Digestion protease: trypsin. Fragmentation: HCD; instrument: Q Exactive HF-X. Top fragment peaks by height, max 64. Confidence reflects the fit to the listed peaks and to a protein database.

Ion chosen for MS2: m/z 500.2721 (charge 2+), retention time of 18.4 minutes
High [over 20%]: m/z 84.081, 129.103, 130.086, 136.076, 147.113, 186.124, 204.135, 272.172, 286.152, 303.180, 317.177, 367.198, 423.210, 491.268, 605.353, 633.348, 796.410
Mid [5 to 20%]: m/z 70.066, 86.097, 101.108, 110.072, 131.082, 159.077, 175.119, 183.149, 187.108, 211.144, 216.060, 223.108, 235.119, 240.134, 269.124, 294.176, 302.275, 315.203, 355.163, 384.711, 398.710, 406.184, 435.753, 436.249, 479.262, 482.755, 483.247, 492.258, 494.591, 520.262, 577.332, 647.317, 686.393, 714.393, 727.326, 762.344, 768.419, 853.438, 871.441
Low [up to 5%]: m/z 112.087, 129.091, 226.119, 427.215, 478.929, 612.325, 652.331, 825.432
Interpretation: ERHPIYGK
Confidence: 0.99
Precursor neutral mass: 998.530 Da
Stretches of unproven order: none
What each peak is: 70.066 immonium P | 84.081 immonium K-17 | 86.097 immonium L/I | 101.108 immonium K | 110.072 immonium H | 112.087 immonium R-17 | 129.103 y1-18 | 130.086 y1-17 | 136.076 immonium Y | 147.113 y1 | 183.149 internal PI-28 | 186.124 y2-18 | 187.108 y2-17 | 204.135 y2 | 211.144 internal PI | 235.119 internal HP | 269.124 b2-17 | 286.152 b2 | 317.177 b5^2 | 367.198 y3 | 398.710 b6^2 | 406.184 b3-17 | 423.210 b3 | 427.215 b7^2 | 435.753 y7^2 | 491.268 prec-18^2 | 520.262 b4 | 577.332 y5 | 605.353 a5 | 633.348 b5 | 714.393 y6 | 768.419 a6 | 796.410 b6 | 825.432 a7 | 853.438 b7